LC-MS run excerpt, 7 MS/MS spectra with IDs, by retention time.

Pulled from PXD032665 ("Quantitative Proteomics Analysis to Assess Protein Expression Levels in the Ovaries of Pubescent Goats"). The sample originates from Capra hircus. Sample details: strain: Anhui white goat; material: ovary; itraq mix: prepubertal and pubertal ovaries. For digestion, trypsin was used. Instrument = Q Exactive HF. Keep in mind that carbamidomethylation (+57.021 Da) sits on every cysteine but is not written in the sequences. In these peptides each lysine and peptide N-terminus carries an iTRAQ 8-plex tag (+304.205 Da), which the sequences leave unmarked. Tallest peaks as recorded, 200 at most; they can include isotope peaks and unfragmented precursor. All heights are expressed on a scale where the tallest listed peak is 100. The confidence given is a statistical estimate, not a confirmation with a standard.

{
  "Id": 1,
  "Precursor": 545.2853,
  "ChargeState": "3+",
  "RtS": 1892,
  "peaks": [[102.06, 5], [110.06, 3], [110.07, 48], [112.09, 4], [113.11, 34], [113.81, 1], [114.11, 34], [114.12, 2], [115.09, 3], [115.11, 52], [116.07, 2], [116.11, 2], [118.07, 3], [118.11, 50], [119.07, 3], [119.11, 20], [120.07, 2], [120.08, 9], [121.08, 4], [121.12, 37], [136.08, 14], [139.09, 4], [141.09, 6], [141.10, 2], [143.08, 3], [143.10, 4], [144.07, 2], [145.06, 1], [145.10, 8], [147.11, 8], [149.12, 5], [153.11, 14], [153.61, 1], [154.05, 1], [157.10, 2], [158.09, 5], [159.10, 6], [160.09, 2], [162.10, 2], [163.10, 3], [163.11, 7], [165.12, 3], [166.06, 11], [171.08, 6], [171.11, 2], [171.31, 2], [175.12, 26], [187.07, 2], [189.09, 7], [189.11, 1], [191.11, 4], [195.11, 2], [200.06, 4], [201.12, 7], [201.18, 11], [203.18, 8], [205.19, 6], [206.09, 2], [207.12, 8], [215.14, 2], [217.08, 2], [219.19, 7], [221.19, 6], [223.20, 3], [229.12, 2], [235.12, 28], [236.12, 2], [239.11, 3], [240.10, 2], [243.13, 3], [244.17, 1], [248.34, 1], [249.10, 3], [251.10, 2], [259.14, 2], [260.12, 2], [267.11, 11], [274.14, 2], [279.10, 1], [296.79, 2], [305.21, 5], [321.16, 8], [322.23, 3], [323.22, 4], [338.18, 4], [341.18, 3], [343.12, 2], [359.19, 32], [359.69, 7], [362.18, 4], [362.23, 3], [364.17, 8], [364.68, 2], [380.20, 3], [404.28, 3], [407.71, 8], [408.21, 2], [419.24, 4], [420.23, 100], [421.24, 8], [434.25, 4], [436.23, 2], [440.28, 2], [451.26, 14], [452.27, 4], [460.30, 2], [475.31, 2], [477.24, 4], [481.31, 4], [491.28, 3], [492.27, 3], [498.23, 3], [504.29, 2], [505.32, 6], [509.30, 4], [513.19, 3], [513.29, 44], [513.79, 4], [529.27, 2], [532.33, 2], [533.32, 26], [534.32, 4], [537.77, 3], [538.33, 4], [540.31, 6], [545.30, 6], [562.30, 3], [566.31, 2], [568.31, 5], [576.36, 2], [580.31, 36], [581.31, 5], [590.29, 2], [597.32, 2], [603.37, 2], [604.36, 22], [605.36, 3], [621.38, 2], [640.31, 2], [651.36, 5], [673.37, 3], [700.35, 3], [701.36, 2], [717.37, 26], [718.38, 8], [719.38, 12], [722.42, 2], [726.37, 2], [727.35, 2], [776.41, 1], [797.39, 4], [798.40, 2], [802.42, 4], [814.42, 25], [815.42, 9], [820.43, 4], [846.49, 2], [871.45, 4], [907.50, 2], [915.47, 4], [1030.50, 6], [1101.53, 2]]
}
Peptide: DIAN[+0.9840]TPHELYR
ID confidence: confident, 99%
Alternative assignments: none
Peak assignments: 175.12 -> y1+ | 338.18 -> y2+ | 580.31 -> y4+ | 717.37 -> y5+ | 359.19 -> y5++ | 814.42 -> y6+ | 407.71 -> y6++ | 915.47 -> y7+ | 1030.50 -> y8+ | 1101.53 -> y9+ | 420.23 -> b1+ | 533.32 -> b2+ | 604.36 -> b3+ | 719.38 -> b4+ | 820.43 -> b5+ | 158.09 -> y1-NH3+ | 321.16 -> y2-NH3+ | 562.30 -> y4-H2O+ | 797.39 -> y6-NH3+ | 802.42 -> b5-H2O+ | 505.32 -> a2+ | 576.36 -> a3+ | 187.07 -> AN[+0.9840] internal | 189.09 -> N[+0.9840]T-CO internal | 207.12 -> PH-CO internal | 215.14 -> EL-CO internal | 217.08 -> N[+0.9840]T internal | 235.12 -> PH internal | 239.11 -> HE-CO internal | 243.13 -> EL internal | 249.10 -> HE-H2O internal | 267.11 -> HE internal | 477.24 -> PHEL internal | 640.31 -> PHELY internal | 102.06 -> immonium E | 110.07 -> immonium H | 112.09 -> immonium R-NH3 | 136.08 -> immonium Y | 113.11 -> tag reporter | 114.11 -> tag reporter | 114.12 -> tag reporter | 115.11 -> tag reporter | 116.11 -> tag reporter | 118.11 -> tag reporter | 119.11 -> tag reporter | 121.12 -> tag reporter | 236.12 -> PH internal M+1 | 359.69 -> y5++ M+1 | 421.24 -> b1+ M+1 | 534.32 -> b2+ M+1 | 581.31 -> y4+ M+1 | 605.36 -> b3+ M+1 | 798.40 -> y6-NH3+ M+1 | 815.42 -> y6+ M+1

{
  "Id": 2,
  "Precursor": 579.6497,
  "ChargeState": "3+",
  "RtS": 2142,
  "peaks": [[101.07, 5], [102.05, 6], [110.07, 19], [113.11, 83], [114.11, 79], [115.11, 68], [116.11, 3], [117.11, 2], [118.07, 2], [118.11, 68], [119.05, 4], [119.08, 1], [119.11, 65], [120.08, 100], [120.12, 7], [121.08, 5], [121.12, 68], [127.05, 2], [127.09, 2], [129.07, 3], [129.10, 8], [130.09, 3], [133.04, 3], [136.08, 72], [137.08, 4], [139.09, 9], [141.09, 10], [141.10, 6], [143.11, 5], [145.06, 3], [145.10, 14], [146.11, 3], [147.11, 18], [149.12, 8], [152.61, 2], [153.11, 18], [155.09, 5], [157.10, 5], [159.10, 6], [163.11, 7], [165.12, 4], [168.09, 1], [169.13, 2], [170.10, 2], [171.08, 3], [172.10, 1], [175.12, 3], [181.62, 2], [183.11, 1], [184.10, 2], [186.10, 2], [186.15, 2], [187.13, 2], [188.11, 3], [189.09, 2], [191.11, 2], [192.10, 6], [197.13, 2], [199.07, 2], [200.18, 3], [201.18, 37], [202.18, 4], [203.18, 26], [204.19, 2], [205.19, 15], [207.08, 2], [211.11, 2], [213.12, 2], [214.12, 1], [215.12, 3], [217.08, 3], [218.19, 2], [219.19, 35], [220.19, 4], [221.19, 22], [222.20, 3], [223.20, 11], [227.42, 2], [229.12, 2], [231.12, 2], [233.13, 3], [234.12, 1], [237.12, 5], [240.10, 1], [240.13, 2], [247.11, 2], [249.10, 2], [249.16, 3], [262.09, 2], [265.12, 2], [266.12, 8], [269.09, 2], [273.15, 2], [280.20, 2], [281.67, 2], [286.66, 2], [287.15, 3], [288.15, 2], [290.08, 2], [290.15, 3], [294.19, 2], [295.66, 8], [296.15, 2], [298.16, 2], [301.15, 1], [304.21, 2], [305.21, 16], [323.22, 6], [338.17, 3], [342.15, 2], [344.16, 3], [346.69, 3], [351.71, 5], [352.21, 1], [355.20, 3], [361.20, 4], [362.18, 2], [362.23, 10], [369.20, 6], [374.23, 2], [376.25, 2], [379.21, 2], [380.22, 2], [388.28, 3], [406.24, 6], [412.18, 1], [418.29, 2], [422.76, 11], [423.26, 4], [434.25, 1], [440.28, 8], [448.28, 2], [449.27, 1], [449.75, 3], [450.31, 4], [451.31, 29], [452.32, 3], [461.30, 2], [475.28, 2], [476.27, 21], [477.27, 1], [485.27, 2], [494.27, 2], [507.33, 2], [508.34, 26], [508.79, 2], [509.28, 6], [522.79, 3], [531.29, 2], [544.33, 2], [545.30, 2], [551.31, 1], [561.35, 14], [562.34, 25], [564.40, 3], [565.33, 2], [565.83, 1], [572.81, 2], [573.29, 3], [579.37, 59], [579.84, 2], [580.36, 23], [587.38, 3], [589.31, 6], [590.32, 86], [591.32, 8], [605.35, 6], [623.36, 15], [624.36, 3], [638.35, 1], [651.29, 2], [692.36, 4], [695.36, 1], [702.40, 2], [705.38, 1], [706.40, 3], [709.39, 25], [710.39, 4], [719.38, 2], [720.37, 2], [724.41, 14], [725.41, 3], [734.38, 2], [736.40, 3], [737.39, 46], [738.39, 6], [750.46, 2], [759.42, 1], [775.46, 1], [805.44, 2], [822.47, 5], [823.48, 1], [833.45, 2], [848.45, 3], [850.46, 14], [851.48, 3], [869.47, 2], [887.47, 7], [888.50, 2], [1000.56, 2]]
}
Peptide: GNNFLYTN[+0.9840]GK
ID confidence: confident, 99%
Alternative assignments: none
Peak assignments: 451.31 -> y1+ | 508.34 -> y2+ | 623.36 -> y3+ | 724.41 -> y4+ | 887.47 -> y5+ | 1000.56 -> y6+ | 362.23 -> b1+ | 476.27 -> b2+ | 590.32 -> b3+ | 737.39 -> b4+ | 850.46 -> b5+ | 605.35 -> y3-H2O+ | 706.40 -> y4-H2O+ | 869.47 -> y5-H2O+ | 573.29 -> b3-NH3+ | 833.45 -> b5-NH3+ | 448.28 -> a2+ | 709.39 -> a4+ | 822.47 -> a5+ | 136.08 -> immonium Y | 305.21 -> intact tag | 113.11 -> tag reporter | 114.11 -> tag reporter | 115.11 -> tag reporter | 116.11 -> tag reporter | 117.11 -> tag reporter | 118.11 -> tag reporter | 119.11 -> tag reporter | 120.12 -> tag reporter | 121.12 -> tag reporter | 137.08 -> immonium Y M+1 | 452.32 -> y1+ M+1 | 477.27 -> b2+ M+1 | 591.32 -> b3+ M+1 | 710.39 -> a4+ M+1 | 725.41 -> y4+ M+1 | 738.39 -> b4+ M+1 | 823.48 -> a5+ M+1 | 851.48 -> b5+ M+1

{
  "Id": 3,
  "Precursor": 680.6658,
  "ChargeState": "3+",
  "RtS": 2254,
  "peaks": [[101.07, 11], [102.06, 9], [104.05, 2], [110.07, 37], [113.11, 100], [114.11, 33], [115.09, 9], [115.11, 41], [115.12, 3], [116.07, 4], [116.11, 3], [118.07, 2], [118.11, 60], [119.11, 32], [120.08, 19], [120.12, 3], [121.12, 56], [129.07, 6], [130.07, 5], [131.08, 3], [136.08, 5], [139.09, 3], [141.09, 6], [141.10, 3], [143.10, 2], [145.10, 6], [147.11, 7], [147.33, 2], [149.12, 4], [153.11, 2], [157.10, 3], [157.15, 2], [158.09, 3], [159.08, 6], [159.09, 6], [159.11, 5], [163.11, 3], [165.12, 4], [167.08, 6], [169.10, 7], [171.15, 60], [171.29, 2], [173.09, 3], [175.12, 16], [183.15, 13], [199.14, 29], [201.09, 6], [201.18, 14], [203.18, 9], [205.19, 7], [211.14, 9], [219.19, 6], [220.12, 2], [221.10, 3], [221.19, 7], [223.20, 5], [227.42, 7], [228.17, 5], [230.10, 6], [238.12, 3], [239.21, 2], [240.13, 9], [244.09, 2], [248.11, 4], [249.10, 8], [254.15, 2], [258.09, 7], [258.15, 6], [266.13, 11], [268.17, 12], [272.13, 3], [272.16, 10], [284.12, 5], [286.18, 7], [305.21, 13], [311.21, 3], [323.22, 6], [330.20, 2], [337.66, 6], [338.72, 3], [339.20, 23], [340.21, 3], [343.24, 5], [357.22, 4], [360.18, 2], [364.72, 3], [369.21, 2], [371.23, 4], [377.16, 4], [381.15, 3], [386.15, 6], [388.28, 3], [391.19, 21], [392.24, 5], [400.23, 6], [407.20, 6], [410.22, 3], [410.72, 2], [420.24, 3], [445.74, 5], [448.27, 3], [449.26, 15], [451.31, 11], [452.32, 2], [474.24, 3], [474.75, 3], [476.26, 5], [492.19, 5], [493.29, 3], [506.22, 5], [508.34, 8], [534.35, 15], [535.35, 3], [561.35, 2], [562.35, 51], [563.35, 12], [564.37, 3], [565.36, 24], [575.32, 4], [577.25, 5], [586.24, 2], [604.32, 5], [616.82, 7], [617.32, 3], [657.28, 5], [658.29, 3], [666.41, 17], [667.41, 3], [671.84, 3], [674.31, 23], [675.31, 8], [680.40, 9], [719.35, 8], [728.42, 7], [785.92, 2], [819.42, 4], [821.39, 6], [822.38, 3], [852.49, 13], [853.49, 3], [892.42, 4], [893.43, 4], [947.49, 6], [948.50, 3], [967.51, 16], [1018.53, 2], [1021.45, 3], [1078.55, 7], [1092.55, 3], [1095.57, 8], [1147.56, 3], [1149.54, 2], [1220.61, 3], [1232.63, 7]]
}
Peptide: SGLPCAGAEAFPADSER at M+1
ID confidence: confident, 99%
Alternative assignments: none
Peak assignments: 175.12 -> y1+ | 391.19 -> y3+ | 506.22 -> y4+ | 577.25 -> y5+ | 674.31 -> y6+ | 337.66 -> y6++ | 821.39 -> y7+ | 892.42 -> y8+ | 1021.45 -> y9+ | 392.24 -> b1+ | 449.26 -> b2+ | 562.35 -> b3+ | 819.42 -> b5+ | 947.49 -> b7+ | 1018.53 -> b8+ | 1147.56 -> b9+ | 158.09 -> y1-NH3+ | 657.28 -> y6-NH3+ | 534.35 -> a3+ | 268.17 -> GLP internal | 284.12 -> PAD internal | 386.15 -> PCAG internal | 102.06 -> immonium E | 305.21 -> intact tag | 113.11 -> tag reporter | 114.11 -> tag reporter | 115.11 -> tag reporter | 115.12 -> tag reporter | 116.11 -> tag reporter | 118.11 -> tag reporter | 119.11 -> tag reporter | 120.12 -> tag reporter | 121.12 -> tag reporter | 535.35 -> a3+ M+1 | 563.35 -> b3+ M+1 | 675.31 -> y6+ M+1 | 893.43 -> y8+ M+1

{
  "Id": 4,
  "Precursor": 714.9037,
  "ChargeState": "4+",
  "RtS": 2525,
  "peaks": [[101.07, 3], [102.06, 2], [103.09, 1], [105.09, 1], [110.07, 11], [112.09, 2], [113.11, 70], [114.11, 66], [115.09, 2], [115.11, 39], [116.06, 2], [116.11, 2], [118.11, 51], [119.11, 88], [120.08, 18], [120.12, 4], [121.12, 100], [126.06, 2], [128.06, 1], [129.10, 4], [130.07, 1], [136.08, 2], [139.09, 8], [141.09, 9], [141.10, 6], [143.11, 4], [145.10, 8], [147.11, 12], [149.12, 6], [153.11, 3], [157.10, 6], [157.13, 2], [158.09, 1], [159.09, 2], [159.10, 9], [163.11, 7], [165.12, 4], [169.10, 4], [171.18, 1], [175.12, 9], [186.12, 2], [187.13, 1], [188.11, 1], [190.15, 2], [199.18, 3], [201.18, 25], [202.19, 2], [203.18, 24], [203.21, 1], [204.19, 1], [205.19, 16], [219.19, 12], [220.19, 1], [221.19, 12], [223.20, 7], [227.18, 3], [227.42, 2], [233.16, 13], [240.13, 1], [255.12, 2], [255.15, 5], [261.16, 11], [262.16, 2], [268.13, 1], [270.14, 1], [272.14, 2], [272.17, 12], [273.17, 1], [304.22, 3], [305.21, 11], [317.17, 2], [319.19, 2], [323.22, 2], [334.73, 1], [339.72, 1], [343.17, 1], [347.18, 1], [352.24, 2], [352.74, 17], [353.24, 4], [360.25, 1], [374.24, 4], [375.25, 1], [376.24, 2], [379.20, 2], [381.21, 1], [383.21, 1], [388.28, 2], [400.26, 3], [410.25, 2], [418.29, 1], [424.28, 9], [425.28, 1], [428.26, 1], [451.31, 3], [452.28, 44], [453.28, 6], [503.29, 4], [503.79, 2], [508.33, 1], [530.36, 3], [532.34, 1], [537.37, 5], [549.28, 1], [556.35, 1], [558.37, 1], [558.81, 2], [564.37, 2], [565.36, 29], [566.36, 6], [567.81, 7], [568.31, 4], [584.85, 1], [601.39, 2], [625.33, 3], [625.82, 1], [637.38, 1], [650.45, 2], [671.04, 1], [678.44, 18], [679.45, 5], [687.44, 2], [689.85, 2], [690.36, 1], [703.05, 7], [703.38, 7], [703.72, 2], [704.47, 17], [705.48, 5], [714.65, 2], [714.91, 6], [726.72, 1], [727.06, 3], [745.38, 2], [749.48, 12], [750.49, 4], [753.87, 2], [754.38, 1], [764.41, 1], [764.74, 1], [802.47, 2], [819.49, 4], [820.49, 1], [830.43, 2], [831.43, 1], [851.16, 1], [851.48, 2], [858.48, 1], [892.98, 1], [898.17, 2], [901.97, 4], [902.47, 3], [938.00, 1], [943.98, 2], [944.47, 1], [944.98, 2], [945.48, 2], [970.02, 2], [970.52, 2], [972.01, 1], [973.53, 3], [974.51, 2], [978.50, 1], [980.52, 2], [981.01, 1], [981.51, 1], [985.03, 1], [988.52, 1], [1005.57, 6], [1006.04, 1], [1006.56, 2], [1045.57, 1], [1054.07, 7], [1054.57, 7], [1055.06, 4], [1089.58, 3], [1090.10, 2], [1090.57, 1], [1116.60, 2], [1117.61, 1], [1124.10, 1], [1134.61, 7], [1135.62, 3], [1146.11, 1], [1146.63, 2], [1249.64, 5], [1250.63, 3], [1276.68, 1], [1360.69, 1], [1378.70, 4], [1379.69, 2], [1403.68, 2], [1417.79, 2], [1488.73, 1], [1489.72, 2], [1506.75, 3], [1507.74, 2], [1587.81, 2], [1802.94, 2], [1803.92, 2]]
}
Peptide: FILAPAKQEDEWDKPR at M+1
ID confidence: confident, 99%
Alternative assignments: none
Peak assignments: 175.12 -> y1+ | 272.17 -> y2+ | 704.47 -> y3+ | 352.74 -> y3++ | 819.49 -> y4+ | 410.25 -> y4++ | 1005.57 -> y5+ | 503.29 -> y5++ | 1134.61 -> y6+ | 567.81 -> y6++ | 1249.64 -> y7+ | 625.33 -> y7++ | 1378.70 -> y8+ | 689.85 -> y8++ | 1506.75 -> y9+ | 753.87 -> y9++ | 970.02 -> y10++ | 1054.07 -> y12++ | 703.05 -> y12+++ | 1089.58 -> y13++ | 726.72 -> y13+++ | 1146.11 -> y14++ | 452.28 -> b1+ | 565.36 -> b2+ | 678.44 -> b3+ | 749.48 -> b4+ | 158.09 -> y1-NH3+ | 255.15 -> y2-NH3+ | 687.44 -> y3-NH3+ | 802.47 -> y4-NH3+ | 1116.60 -> y6-H2O+ | 558.81 -> y6-H2O++ | 1360.69 -> y8-H2O+ | 1488.73 -> y9-H2O+ | 1489.72 -> y9-NH3+ | 745.38 -> y9-NH3++ | 1045.57 -> y12-NH3++ | 424.28 -> a1+ | 537.37 -> a2+ | 650.45 -> a3+ | 714.65 -> prec++++ | 141.10 -> AP-CO internal | 169.10 -> AP internal | 199.18 -> IL-CO internal | 227.18 -> IL internal | 240.13 -> APA internal | 530.36 -> KP internal | 601.39 -> PAK internal | 973.53 -> PAKQED internal | 101.07 -> immonium Q | 102.06 -> immonium E | 112.09 -> immonium R-NH3 | 159.09 -> immonium W | 305.21 -> intact tag | 113.11 -> tag reporter | 114.11 -> tag reporter | 115.11 -> tag reporter | 116.11 -> tag reporter | 118.11 -> tag reporter | 119.11 -> tag reporter | 120.12 -> tag reporter | 121.12 -> tag reporter | 273.17 -> y2+ M+1 | 353.24 -> y3++ M+1 | 425.28 -> a1+ M+1 | 453.28 -> b1+ M+1 | 503.79 -> y5++ M+1 | 566.36 -> b2+ M+1 | 568.31 -> y6++ M+1 | 679.45 -> b3+ M+1 | 690.36 -> y8++ M+1 | 703.38 -> y12+++ M+1 | 703.72 -> y12+++ M+2 | 705.48 -> y3+ M+1 | 714.91 -> prec++++ M+1 | 727.06 -> y13+++ M+1 | 750.49 -> b4+ M+1 | 754.38 -> y9++ M+1 | 820.49 -> y4+ M+1 | 970.52 -> y10++ M+1 | 1006.56 -> y5+ M+1 | 1054.57 -> y12++ M+1 | 1117.61 -> y6-H2O+ M+1 | 1135.62 -> y6+ M+1 | 1379.69 -> y8+ M+1

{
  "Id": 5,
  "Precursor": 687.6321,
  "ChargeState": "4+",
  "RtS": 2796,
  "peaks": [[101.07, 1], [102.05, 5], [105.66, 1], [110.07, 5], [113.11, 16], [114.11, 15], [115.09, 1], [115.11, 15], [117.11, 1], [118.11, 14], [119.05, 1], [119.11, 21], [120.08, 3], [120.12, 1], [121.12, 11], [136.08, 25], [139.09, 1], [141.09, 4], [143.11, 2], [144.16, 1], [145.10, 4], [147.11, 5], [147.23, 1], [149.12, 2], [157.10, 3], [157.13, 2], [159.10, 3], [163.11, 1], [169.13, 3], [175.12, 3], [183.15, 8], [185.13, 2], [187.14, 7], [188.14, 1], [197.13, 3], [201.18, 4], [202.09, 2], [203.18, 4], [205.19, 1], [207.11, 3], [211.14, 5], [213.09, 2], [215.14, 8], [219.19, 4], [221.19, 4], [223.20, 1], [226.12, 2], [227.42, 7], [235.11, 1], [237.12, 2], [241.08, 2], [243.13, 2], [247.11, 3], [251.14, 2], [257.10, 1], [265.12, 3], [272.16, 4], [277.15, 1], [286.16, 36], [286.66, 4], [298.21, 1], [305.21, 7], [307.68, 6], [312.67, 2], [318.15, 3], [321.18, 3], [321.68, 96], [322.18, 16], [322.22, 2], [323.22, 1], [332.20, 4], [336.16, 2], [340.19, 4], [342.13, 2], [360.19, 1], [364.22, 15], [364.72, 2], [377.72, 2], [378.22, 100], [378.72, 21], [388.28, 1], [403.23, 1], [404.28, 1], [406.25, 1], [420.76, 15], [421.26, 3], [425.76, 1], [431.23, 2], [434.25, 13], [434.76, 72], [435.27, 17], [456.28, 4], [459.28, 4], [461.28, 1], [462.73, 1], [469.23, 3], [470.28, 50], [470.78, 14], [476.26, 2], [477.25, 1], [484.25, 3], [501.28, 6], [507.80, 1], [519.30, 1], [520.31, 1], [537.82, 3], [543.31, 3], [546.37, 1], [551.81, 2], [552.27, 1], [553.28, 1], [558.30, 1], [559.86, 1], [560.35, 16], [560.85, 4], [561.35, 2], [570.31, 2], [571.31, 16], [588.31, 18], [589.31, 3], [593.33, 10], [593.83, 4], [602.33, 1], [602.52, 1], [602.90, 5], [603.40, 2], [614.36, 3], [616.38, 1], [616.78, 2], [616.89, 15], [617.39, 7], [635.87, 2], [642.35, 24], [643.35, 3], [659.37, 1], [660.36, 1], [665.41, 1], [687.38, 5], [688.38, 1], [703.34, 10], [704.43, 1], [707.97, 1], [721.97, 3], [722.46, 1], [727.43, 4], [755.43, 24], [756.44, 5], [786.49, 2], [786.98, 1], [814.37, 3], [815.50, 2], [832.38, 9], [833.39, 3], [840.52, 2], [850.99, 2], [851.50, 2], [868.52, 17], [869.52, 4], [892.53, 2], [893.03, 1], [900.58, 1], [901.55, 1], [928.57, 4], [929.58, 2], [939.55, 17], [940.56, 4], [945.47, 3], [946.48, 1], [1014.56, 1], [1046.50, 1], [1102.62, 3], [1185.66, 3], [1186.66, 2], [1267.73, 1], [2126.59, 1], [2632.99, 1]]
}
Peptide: PGIDKLPIEETLEDSPQTR at M+1
ID confidence: probable, 90%
Alternative assignments: none
Peak assignments: 175.12 -> y1+ | 501.28 -> y4+ | 251.14 -> y4++ | 588.31 -> y5+ | 703.34 -> y6+ | 832.38 -> y7+ | 945.47 -> y8+ | 1046.50 -> y9+ | 459.28 -> b2+ | 560.35 -> b5++ | 616.89 -> b6++ | 665.41 -> b7++ | 721.97 -> b8++ | 786.49 -> b9++ | 850.99 -> b10++ | 901.55 -> b11++ | 484.25 -> y4-NH3+ | 570.31 -> y5-H2O+ | 814.37 -> y7-H2O+ | 892.53 -> b11-H2O++ | 687.38 -> prec++++ | 101.07 -> immonium Q | 102.05 -> immonium E | 113.11 -> tag reporter | 114.11 -> tag reporter | 115.11 -> tag reporter | 117.11 -> tag reporter | 118.11 -> tag reporter | 119.11 -> tag reporter | 120.12 -> tag reporter | 121.12 -> tag reporter | 560.85 -> b5++ M+1 | 561.35 -> b5++ M+2 | 571.31 -> y5-H2O+ M+1 | 589.31 -> y5+ M+1 | 617.39 -> b6++ M+1 | 786.98 -> b9++ M+1 | 833.39 -> y7+ M+1 | 851.50 -> b10++ M+1 | 893.03 -> b11-H2O++ M+1 | 946.48 -> y8+ M+1

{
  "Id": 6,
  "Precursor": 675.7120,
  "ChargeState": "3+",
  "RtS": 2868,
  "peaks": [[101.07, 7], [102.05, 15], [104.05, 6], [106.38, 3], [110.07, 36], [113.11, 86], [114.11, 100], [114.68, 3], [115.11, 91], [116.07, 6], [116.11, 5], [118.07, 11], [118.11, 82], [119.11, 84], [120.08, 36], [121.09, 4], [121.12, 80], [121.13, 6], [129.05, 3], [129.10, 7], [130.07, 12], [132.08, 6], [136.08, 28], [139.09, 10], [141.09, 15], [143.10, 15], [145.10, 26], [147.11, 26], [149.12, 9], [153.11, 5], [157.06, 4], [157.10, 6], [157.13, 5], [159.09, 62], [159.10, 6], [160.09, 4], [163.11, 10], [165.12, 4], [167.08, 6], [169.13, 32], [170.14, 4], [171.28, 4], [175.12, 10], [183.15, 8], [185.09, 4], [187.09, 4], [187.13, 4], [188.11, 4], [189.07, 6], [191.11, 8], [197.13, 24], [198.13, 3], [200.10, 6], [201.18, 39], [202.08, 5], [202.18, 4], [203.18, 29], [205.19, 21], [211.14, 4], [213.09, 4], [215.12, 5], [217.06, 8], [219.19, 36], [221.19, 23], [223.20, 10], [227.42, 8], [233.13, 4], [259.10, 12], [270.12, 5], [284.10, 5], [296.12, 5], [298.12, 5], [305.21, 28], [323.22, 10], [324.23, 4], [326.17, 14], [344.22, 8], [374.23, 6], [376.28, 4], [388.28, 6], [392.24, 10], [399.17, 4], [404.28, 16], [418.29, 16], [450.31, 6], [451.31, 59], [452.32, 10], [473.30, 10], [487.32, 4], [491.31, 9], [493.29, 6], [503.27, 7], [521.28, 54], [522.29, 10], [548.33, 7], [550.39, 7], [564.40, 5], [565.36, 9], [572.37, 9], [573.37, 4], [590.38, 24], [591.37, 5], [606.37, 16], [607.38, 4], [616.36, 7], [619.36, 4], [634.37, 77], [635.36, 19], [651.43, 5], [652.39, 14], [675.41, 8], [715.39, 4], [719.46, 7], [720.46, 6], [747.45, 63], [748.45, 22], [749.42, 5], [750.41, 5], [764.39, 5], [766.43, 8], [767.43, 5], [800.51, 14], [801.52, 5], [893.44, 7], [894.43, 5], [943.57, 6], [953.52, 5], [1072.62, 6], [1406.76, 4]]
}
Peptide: SELLPVEWNSNK at M+1
ID confidence: confident, 98%
Alternative assignments: none
Peak assignments: 451.31 -> y1+ | 565.36 -> y2+ | 652.39 -> y3+ | 766.43 -> y4+ | 392.24 -> b1+ | 521.28 -> b2+ | 634.37 -> b3+ | 747.45 -> b4+ | 943.57 -> b6+ | 1072.62 -> b7+ | 548.33 -> y2-NH3+ | 635.36 -> y3-NH3+ | 503.27 -> b2-H2O+ | 616.36 -> b3-H2O+ | 493.29 -> a2+ | 606.37 -> a3+ | 719.46 -> a4+ | 102.05 -> immonium E | 159.09 -> immonium W | 305.21 -> intact tag | 113.11 -> tag reporter | 114.11 -> tag reporter | 115.11 -> tag reporter | 116.11 -> tag reporter | 118.11 -> tag reporter | 119.11 -> tag reporter | 121.12 -> tag reporter | 160.09 -> immonium W M+1 | 452.32 -> y1+ M+1 | 522.29 -> b2+ M+1 | 720.46 -> a4+ M+1 | 748.45 -> b4+ M+1

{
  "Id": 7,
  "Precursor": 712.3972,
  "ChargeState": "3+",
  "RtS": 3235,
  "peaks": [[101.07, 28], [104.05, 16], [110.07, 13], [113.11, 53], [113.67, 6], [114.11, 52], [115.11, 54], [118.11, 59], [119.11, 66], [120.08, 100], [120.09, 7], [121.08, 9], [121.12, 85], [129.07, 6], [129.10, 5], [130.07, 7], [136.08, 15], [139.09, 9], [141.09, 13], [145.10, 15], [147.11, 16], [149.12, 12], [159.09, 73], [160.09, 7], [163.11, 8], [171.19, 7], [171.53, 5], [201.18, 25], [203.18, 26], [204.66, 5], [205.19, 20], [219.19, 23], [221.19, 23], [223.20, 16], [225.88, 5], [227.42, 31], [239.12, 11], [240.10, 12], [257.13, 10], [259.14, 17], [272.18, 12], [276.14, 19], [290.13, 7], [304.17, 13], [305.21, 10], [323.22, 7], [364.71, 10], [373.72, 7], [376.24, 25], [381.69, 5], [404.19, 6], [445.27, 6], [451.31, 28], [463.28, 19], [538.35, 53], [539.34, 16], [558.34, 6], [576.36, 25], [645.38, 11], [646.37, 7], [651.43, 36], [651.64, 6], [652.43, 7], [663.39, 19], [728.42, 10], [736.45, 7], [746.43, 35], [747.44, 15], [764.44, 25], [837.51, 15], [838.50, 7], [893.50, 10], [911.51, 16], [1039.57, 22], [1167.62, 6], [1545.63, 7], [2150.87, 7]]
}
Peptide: ASLSTFQQMWISK
ID confidence: confident, 99%
Alternative assignments: none
Peak assignments: 451.31 -> y1+ | 538.35 -> y2+ | 651.43 -> y3+ | 837.51 -> y4+ | 376.24 -> b1+ | 463.28 -> b2+ | 576.36 -> b3+ | 663.39 -> b4+ | 764.44 -> b5+ | 911.51 -> b6+ | 1039.57 -> b7+ | 1167.62 -> b8+ | 445.27 -> b2-H2O+ | 645.38 -> b4-H2O+ | 746.43 -> b5-H2O+ | 893.50 -> b6-H2O+ | 736.45 -> a5+ | 404.19 -> FQQ internal | 101.07 -> immonium Q | 104.05 -> immonium M | 159.09 -> immonium W | 305.21 -> intact tag | 113.11 -> tag reporter | 114.11 -> tag reporter | 115.11 -> tag reporter | 118.11 -> tag reporter | 119.11 -> tag reporter | 121.12 -> tag reporter | 160.09 -> immonium W M+1 | 539.34 -> y2+ M+1 | 652.43 -> y3+ M+1 | 747.44 -> b5-H2O+ M+1